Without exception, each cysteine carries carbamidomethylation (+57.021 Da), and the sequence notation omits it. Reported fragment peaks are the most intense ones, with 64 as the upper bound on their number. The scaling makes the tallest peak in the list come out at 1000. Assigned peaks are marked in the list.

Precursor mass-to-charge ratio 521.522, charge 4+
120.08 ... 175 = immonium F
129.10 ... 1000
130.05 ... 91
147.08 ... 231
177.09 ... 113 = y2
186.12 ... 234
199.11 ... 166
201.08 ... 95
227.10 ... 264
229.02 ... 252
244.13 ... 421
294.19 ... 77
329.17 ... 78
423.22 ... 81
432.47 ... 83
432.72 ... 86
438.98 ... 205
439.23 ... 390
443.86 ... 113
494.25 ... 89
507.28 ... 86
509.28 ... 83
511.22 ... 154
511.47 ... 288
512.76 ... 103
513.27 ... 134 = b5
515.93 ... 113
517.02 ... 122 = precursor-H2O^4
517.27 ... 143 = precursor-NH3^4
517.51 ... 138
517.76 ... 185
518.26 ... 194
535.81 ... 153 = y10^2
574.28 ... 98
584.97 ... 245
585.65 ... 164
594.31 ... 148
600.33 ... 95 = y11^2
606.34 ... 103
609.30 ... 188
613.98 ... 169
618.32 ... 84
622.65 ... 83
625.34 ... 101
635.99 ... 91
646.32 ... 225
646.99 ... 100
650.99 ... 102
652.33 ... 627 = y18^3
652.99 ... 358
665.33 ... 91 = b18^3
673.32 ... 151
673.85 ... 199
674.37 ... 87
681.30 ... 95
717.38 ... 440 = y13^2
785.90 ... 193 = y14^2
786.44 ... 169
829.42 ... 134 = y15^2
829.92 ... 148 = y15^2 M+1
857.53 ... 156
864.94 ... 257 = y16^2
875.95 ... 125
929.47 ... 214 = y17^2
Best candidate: KPEASHSFENRAPRVTVSA
Est. probability: 99%
Mods: none
Monoisotopic mass: 2082.0606 Da
Matched intensity: 26%
Bond coverage: 10 of 18
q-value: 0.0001
From protein: Isoform 2 of NADH dehydrogenase [ubiquinone] flavoprotein 3, mitochondrial (NDUFV3, P56181-2)
Observed mass: 2082.059 Da
Order not fixed by the main ion series: S7-F8, N10-V17

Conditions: The analysed material came from Homo sapiens. Sample details: material: frontal cortex; clinical group: Alzheimer's disease. Digestion enzyme: Lys-N. Which instrument and fragmentation? Orbitrap Eclipse and HCD.